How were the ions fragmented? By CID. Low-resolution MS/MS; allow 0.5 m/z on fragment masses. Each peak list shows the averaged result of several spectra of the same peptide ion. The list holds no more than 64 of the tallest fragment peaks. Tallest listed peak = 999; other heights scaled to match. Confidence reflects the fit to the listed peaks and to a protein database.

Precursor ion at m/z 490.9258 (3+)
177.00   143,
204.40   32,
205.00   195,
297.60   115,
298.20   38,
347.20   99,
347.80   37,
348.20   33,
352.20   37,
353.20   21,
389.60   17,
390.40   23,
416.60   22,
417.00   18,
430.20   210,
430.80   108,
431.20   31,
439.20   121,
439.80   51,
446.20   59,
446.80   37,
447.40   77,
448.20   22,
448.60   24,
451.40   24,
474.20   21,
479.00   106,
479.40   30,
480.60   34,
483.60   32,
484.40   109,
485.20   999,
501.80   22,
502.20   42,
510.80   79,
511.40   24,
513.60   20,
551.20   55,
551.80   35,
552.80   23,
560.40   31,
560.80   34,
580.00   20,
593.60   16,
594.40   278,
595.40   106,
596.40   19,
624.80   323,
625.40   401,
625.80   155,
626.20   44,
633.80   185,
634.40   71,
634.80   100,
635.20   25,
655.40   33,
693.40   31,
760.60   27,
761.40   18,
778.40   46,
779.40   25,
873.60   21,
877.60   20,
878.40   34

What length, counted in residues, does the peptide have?
It has 13 residues.

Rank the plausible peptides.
{"GFFVEPTVFSNVK": "99%"}

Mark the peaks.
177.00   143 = a2 or b3 2+,
204.40   32 = ?,
205.00   195 = b2,
297.60   115 = y5 2+,
298.20   38 = ?,
347.20   99 = y6 2+,
347.80   37 = ?,
348.20   33 = ?,
352.20   37 = b3,
353.20   21 = ?,
389.60   17 = ?,
390.40   23 = ?,
416.60   22 = ?,
417.00   18 = ?,
430.20   210 = y4-NH3 or b8-H2O 2+,
430.80   108 = ?,
431.20   31 = ?,
439.20   121 = b8 2+,
439.80   51 = ?,
446.20   59 = ?,
446.80   37 = ?,
447.40   77 = y4,
448.20   22 = y4 iso1,
448.60   24 = ?,
451.40   24 = b4,
474.20   21 = ?,
479.00   106 = ?,
479.40   30 = ?,
480.60   34 = ?,
483.60   32 = ?,
484.40   109 = ?,
485.20   999 = precursor-H2O 3+,
501.80   22 = ?,
502.20   42 = ?,
510.80   79 = y9 2+,
511.40   24 = ?,
513.60   20 = ?,
551.20   55 = ?,
551.80   35 = ?,
552.80   23 = ?,
560.40   31 = y10 2+,
560.80   34 = ?,
580.00   20 = ?,
593.60   16 = ?,
594.40   278 = y5,
595.40   106 = y5 iso1,
596.40   19 = ?,
624.80   323 = y11-H2O 2+,
625.40   401 = ?,
625.80   155 = ?,
626.20   44 = ?,
633.80   185 = y11 2+,
634.40   71 = ?,
634.80   100 = ?,
635.20   25 = ?,
655.40   33 = ?,
693.40   31 = y6,
760.60   27 = ?,
761.40   18 = ?,
778.40   46 = b7,
779.40   25 = b7 iso1,
873.60   21 = ?,
877.60   20 = b8,
878.40   34 = ?

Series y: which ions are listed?
y4, y5, y6, y9, y10 and y11.